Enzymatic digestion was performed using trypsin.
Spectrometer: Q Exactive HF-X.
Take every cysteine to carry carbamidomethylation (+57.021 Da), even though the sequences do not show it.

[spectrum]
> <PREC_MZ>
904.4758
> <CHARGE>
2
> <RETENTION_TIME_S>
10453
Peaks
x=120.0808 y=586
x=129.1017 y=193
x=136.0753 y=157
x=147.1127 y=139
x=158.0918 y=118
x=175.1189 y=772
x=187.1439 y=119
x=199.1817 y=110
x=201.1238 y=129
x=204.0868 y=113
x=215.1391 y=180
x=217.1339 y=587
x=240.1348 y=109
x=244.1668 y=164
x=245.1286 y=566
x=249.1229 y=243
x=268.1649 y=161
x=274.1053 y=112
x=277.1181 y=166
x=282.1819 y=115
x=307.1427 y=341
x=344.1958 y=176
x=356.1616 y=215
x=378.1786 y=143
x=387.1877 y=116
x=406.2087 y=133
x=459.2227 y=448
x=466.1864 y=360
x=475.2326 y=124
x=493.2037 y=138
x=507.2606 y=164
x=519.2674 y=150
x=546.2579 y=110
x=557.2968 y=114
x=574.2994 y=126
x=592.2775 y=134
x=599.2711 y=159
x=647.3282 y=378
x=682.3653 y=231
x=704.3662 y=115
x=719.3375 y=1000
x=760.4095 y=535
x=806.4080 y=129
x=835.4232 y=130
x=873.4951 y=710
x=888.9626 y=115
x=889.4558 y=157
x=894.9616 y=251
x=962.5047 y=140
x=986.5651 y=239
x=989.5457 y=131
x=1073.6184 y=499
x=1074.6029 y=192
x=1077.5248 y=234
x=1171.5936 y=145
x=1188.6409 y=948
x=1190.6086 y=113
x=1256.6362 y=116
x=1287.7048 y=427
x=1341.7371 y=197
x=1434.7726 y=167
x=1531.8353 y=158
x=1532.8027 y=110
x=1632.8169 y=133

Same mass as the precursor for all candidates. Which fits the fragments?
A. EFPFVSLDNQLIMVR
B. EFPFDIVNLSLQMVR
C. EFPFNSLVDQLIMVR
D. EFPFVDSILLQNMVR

Answer: D
Compare the matched b and y ions: 7 for A, 5 for B, 5 for C and 12 for D.

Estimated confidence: high, 99%
Fragment annotation:
F immonium: 120.0808
y1-NH3: 158.0918
y1: 175.1189
int SI: 201.1238
int FP-CO: 217.1339
int FP: 245.1286
a2: 249.1229
b2: 277.1181
int PFV: 344.1958
b3-H2O: 356.1616
int PFVD: 459.2227
y4: 519.2674
int PFVDS: 546.2579
y5: 647.3282
y6: 760.4095
y7: 873.4951
y8: 986.5651
y9: 1073.6184
y10: 1188.6409
y11: 1287.7048
y12: 1434.7726
y13: 1531.8353
Further peaks fit a co-eluting peptide: GLPAVVTISAPATETLIDGVTLVDACK, charge 3, m/z 904.49; its peaks: y1 147.1127, b3 268.1649, y2 307.1427, y3 378.1786, y4 493.2037, y5 592.2775, y7 806.4080, y10 1077.5248, y11 1190.6086